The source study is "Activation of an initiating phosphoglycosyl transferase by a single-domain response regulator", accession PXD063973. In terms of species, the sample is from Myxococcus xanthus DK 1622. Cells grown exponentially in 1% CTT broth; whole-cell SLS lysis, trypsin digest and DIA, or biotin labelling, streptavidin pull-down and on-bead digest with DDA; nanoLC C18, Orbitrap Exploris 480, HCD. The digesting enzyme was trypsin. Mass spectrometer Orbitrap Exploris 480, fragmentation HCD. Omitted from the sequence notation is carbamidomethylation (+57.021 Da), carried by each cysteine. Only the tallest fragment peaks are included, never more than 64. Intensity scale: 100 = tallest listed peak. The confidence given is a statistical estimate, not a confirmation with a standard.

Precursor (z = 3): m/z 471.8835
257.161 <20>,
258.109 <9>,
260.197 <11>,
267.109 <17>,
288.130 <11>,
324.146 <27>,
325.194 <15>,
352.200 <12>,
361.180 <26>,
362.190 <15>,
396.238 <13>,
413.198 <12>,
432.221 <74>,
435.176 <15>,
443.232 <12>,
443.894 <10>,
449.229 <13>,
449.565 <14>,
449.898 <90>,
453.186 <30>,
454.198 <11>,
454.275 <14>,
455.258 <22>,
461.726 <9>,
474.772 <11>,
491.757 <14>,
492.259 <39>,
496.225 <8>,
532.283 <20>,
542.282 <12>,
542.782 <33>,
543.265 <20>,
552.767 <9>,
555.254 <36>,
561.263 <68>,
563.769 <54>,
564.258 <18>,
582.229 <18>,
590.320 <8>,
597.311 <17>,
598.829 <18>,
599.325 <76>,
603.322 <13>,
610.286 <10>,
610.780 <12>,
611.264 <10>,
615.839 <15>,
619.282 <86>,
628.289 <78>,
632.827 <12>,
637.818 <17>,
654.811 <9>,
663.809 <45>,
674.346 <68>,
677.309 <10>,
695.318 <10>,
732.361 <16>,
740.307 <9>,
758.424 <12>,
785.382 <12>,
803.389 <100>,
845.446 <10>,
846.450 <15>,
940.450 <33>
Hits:
1) SAEWHELEAEGR [99%]
Modifications: none; Formula: C60H88N18O22; Precursor mass error: -2.4 ppm; Intensity explained: 52%; Species: Myxococcus xanthus; Precursor neutral mass: 1412.629 Da; Residues the ladder does not order: E10-R12
Assignments: 258.109 int(AEG); 267.109 int(HE); 324.146 int(WH); 361.180 y3; 432.221 y4; 435.176 int(EWH-H2O); 453.186 int(EWH); 461.726 y8-H2O 2+; 555.254 y9-NH3 2+; 561.263 y5; 563.769 y9 2+; 582.229 int(EWHE); 611.264 b5; 619.282 y10-H2O 2+; 628.289 y10 2+; 663.809 y11 2+; 674.346 y6; 740.307 b6; 785.382 y7-H2O; 803.389 y7; 940.450 y8
Probably mixed in: DVLTHLEADGGRK [z=3] - 532.283 y5; 603.322 y6; 732.361 y7; 845.446 y8